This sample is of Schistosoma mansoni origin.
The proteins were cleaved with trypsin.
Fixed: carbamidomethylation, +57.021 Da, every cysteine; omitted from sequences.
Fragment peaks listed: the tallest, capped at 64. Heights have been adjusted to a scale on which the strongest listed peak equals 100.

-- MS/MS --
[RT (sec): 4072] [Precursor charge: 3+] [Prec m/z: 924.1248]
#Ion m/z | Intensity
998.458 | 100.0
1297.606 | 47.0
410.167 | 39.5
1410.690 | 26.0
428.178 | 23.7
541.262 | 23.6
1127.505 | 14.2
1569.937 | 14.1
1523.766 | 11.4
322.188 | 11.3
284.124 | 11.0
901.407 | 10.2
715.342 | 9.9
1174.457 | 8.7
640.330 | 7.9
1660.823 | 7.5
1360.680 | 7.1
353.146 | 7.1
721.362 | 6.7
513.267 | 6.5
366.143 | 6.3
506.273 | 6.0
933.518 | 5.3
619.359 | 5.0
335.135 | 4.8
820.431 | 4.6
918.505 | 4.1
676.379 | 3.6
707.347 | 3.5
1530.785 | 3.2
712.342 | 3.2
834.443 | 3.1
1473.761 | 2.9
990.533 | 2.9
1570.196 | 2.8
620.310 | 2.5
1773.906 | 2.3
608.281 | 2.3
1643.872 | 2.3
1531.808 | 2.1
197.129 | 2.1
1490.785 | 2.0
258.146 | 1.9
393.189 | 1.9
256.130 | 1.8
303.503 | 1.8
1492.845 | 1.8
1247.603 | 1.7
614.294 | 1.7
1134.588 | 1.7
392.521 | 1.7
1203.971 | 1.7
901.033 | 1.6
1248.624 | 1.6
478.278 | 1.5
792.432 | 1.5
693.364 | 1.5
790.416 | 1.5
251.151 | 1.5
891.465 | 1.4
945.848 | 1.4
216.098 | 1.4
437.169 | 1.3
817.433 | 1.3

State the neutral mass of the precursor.
2769.353 Da, which is the difference m/z − 1.00728 multiplied by 3.

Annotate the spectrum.
322.188 y2 | 614.294 y4 | 715.342 y5 | 901.407 y7 | 998.458 y8 | 1127.505 y9 | 1297.606 y11 | 1410.690 y12 | 1523.766 y13 | 1660.823 y14 | 284.124 b3 | 428.178 b5 | 541.262 b6 | 640.330 b7 | 1247.603 b13 | 1360.680 b14 | 1473.761 b15 | 1530.785 b16 | 1643.872 b17 | 353.146 b4-H2O | 410.167 b5-H2O | 256.130 a3 | 513.267 a6 | 216.098 int. TN | 251.151 int. HL | 258.146 int. SGL | 393.189 int. PSAH | 506.273 int. PSAHL | 619.359 int. PSAHLI

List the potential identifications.
(pyro)-QATSGLVTNPSAHLIGLEPGETYEFR
Estimated confidence: near certain
Other contenders: n/a

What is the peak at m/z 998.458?
Identity of m/z 998.458: y8 - the last 8 residues (PGETYEFR), charge 1+.

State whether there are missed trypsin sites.
No.

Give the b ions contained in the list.
b3, b5, b6, b7, b13, b14, b15, b16 and b17.

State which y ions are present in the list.
y2, y4, y5, y7, y8, y9, y11, y12, y13 and y14.